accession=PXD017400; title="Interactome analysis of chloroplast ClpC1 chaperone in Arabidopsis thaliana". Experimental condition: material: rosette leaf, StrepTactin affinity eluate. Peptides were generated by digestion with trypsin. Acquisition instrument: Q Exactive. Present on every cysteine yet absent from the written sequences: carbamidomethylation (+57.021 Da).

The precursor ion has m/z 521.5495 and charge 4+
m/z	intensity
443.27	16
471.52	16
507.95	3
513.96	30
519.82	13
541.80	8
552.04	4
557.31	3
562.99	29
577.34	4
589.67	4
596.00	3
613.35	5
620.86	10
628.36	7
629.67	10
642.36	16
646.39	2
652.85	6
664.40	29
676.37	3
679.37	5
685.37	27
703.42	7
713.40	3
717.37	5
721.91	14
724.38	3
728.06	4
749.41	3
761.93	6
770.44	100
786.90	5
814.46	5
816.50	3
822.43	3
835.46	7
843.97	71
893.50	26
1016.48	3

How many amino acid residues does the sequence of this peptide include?
18 residues long.

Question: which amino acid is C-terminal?
Arginine [R].

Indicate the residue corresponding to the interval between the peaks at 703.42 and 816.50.
The interval measures 113.08 and matches leucine or isoleucine (L/I), residue mass 113.08.

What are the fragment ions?
646.39 (y5) | 703.42 (y6 +G) | 816.50 (y7 +I) | 664.40 (y11++) | 443.27 (y11+++) | 721.91 (y12++ +D) | 770.44 (y13++ +P) | 513.96 (y13+++) | 843.97 (y14++ +F) | 562.99 (y14+++) | 893.50 (y15++ +V) | 596.00 (y15+++) | 628.36 (y16+++ +P) | 471.52 (y16++++) | 713.40 (y12-NH3++) | 761.93 (y13-NH3++) | 835.46 (y14-NH3++) | 724.38 (int. PDNRLQ)

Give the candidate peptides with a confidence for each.
ISPVFPDNRLQIGKELTR [99%]